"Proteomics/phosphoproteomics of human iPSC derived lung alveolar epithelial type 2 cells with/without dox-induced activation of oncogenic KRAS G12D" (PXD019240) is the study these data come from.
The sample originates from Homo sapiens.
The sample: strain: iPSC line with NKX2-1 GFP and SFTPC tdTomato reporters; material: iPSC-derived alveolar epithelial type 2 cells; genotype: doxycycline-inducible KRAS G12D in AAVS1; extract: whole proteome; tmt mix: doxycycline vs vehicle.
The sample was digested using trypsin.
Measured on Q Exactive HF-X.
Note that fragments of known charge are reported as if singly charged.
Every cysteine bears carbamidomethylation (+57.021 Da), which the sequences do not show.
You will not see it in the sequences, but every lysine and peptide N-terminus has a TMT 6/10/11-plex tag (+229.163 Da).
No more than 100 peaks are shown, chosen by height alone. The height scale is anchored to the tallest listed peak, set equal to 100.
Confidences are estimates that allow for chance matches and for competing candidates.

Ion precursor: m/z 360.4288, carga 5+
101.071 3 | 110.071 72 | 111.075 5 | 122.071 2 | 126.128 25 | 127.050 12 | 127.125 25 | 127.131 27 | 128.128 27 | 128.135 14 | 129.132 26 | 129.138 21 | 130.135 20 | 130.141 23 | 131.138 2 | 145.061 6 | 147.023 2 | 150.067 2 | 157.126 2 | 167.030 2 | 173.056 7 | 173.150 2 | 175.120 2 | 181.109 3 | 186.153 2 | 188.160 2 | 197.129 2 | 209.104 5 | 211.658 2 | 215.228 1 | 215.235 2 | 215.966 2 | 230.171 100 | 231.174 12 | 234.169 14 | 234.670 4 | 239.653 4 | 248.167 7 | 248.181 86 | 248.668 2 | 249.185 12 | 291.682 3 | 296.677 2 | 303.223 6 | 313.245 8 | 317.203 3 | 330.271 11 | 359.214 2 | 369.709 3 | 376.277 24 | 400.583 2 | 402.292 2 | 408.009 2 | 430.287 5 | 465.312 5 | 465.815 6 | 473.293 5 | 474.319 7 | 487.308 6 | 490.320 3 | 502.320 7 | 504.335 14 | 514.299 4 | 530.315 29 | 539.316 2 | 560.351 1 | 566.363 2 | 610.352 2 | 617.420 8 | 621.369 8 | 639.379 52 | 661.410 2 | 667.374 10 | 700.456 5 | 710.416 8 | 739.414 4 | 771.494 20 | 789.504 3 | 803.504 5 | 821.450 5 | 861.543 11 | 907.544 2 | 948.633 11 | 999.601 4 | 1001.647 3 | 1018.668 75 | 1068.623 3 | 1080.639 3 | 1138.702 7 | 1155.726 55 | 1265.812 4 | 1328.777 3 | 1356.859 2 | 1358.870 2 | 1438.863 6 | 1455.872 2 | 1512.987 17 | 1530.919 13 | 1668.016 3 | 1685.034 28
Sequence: LGDKHATLQK
Conf.: 0.99
Modified residues: only the fixed ones
Molecular formula: C72[13C]12H143N18[15N]3O21
Monoisotopic mass: 1797.1081 Da
Precursor mass error: -0.3 ppm
Share of listed intensity explained: 51%
Bond coverage: 5 of 9
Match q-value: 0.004
Source protein: Transcription intermediary factor 1-beta (TRIM28, Q13263)
Position in protein: 263-272
Species: Homo sapiens
Residues the ladder does not order: G2-H5, A6-T7
Labelled peaks: 101.071 (Q immonium), 110.071 (H immonium), 111.075 (H immonium M+1), 126.128 (reporter), 127.125 (reporter), 127.131 (reporter), 128.128 (reporter), 128.135 (reporter), 129.132 (reporter), 129.138 (reporter), 130.135 (reporter), 130.141 (reporter), 131.138 (reporter), 230.171 (tag ion), 231.174 (tag ion M+1), 376.277 (y1+), 487.308 (a3+), 504.335 (y2+), 530.315 (int(GDK)), 566.363 (int(KHA)), 610.352 (int(DKH)), 617.420 (y3+), 639.379 (b8-NH3++), 667.374 (int(GDKH)), 700.456 (y4-H2O+), 771.494 (y5-H2O+), 789.504 (y5+), 1265.812 (y7-H2O+), 1455.872 (y9+)